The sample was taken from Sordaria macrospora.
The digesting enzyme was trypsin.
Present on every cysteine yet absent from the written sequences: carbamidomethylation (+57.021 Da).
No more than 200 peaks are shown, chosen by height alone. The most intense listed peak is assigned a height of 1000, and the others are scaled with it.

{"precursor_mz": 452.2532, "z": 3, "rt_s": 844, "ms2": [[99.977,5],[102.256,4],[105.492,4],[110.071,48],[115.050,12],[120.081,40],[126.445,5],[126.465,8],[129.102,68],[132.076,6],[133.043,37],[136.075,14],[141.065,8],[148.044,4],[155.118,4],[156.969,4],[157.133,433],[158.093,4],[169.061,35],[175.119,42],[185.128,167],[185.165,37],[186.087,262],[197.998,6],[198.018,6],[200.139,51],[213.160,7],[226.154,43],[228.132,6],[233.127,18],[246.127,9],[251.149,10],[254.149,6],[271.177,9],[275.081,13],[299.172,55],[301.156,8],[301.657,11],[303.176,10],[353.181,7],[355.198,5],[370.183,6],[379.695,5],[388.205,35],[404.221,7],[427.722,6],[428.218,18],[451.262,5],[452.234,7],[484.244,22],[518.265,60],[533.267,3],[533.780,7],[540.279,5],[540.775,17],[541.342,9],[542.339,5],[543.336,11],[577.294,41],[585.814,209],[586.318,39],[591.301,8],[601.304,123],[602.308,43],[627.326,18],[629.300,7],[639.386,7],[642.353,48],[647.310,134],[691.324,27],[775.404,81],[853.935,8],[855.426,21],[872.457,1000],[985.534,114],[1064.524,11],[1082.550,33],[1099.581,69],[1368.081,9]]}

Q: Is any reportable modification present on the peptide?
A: No, none to report.

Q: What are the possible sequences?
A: ALANLPKENTQR, 0.99

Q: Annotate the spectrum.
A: 872.457 (y7) | 157.133 (a2) | 186.087 (AN internal) | 585.814 (y10^2+) | 185.128 (b2) | 647.310 (y5) | 985.534 (y8) | 775.404 (y6) | 1099.581 (y9) | 518.265 (y4) | 299.172 (LAN internal) | 200.139 (NL-CO internal) | 642.353 (y11^2+) | 226.154 (PK internal) | 175.119 (y1) | 577.294 (y10-NH3^2+) | 586.318 (y10^2+ isotope) | 388.205 (y6^2+) | 1082.550 (y9-NH3) | 855.426 (y7-NH3) | 428.218 (y7-NH3^2+) | 303.176 (y2) | 353.181 (b4-NH3) | 404.221 (y3) | 629.300 (y5-H2O) | 427.722 (y7-H2O^2+) | 228.132 (NL internal) | 379.695 (y6-NH3^2+) | 355.198 (PKE internal) | 158.093 (y1-NH3)